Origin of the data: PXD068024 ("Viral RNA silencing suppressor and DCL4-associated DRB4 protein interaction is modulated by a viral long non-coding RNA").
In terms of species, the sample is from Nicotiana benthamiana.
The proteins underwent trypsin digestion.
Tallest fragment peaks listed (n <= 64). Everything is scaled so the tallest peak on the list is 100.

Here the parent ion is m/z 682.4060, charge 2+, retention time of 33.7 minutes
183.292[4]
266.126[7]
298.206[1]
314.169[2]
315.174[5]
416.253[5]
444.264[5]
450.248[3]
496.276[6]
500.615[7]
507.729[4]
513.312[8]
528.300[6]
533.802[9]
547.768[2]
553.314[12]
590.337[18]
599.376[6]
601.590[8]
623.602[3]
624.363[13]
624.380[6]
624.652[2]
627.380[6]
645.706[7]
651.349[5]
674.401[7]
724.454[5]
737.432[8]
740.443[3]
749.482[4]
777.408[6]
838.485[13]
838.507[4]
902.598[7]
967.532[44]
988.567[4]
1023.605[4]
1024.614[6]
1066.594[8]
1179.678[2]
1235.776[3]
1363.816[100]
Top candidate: LALVETLAHQIR (99%)
Precursor mass error: -0.6 ppm; Matched intensity: 39%; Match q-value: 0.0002; Precursor neutral mass: 1362.797 Da
Fragment assignments: {"b3": 298.206, "y3": 416.253, "y9^2": 533.802, "y4": 553.314, "y10^2": 590.337, "a6": 599.376, "y5": 624.363, "b6": 627.380, "y6": 737.432, "b7": 740.443, "y7": 838.485, "y8": 967.532, "y9": 1066.594, "y10": 1179.678}